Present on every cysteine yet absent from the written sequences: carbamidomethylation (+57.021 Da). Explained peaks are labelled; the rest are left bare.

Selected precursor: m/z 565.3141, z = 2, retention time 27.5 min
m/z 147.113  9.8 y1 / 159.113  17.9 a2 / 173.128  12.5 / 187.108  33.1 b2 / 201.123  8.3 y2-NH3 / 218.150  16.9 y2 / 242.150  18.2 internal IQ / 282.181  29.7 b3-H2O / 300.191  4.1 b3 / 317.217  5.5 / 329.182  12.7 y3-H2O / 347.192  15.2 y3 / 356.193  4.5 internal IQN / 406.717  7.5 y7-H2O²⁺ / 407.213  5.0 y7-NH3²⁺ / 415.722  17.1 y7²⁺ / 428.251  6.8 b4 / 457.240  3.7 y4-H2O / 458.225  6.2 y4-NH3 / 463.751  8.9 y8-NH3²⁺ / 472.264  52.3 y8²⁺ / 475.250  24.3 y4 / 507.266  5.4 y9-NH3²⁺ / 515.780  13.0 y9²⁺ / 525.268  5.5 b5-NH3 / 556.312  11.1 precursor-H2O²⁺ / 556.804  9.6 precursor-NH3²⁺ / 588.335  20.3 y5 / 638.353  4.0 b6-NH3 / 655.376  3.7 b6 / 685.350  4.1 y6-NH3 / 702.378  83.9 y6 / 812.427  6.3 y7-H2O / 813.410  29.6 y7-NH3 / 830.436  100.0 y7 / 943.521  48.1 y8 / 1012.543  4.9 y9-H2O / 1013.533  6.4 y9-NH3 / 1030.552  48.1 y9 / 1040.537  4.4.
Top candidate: VSIQNLQEAK
Est. probability: 99%
Lower-ranked matches: none
Mods: none
Molecular formula: C48H84N14O17
Precursor error: -0.2 ppm
Explained intensity: 97%
Stretches of unproven order: none

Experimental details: Experimental condition: run type: standard. Acquired with HCD fragmentation. Sample: chemically synthesised peptides.